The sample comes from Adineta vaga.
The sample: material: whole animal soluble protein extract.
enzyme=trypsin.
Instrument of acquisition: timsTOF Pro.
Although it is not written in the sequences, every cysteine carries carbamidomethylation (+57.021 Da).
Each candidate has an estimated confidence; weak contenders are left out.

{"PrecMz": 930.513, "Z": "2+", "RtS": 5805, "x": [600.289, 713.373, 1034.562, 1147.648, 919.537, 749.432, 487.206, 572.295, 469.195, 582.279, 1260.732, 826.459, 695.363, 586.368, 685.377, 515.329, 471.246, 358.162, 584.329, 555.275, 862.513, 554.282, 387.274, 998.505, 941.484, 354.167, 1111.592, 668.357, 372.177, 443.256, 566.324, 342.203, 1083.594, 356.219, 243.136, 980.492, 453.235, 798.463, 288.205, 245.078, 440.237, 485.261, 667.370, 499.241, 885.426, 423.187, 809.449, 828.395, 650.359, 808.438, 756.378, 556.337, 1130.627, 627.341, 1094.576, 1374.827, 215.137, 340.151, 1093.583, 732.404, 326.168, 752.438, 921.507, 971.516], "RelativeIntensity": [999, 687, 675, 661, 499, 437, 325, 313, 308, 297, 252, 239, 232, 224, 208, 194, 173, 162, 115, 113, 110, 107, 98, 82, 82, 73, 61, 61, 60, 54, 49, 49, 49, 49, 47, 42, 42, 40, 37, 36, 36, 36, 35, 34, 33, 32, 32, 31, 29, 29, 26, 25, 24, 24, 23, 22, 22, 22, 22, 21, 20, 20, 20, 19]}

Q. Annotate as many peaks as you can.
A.
| m/z | ion |
|---|---|
| 288.205 | y2 +IR |
| 387.274 | y3 +V |
| 515.329 | y4 +Q |
| 586.368 | y5 +A |
| 749.432 | y6 +Y |
| 862.513 | y7 +I |
| 919.537 | y8 +G |
| 1034.562 | y9 +D |
| 1147.648 | y10 +I |
| 1260.732 | y11 +I |
| 809.449 | y14^2 +EDL |
| 243.136 | b2 +EL |
| 372.177 | b3 +E |
| 487.206 | b4 +D |
| 600.289 | b5 +L |
| 713.373 | b6 +I |
| 826.459 | b7 +I |
| 941.484 | b8 +D |
| 998.505 | b9 +G |
| 1111.592 | b10 +I |
| 732.404 | y6-17 |
| 1130.627 | y10-17 |
| 354.167 | b3-18 |
| 469.195 | b4-18 |
| 582.279 | b5-18 |
| 695.363 | b6-18 |
| 808.438 | b7-18 |
| 980.492 | b9-18 |
| 1093.583 | b10-18 |
| 215.137 | a2 |
| 572.295 | a5 |
| 685.377 | a6 |
| 798.463 | a7 |
| 1083.594 | a10 |
| 921.507 | precursor-18^2 |
| 245.078 | ED internal |
| 340.151 | LED-18 internal |
| 342.203 | DLI internal |
| 358.162 | LED internal |
| 471.246 | LEDL internal |

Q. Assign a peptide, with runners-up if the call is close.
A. ELEDLIIDGIYAQVIR 0.99

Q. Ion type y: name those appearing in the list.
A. y2, y3, y4, y5, y6, y7, y8, y9, y10, y11 and y14.

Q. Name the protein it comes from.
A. PCI domain-containing protein (EDS130_LOCUS29620, A0A815C4U8, Adineta ricciae), residues 121 to 136; number of other genes with the same peptide: 4.

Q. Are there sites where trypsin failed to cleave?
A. None were missed.

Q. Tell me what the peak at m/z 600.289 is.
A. Ion: b5. m/z: 600.289. Corresponds to the first 5 residues (ELEDL), charge 1+.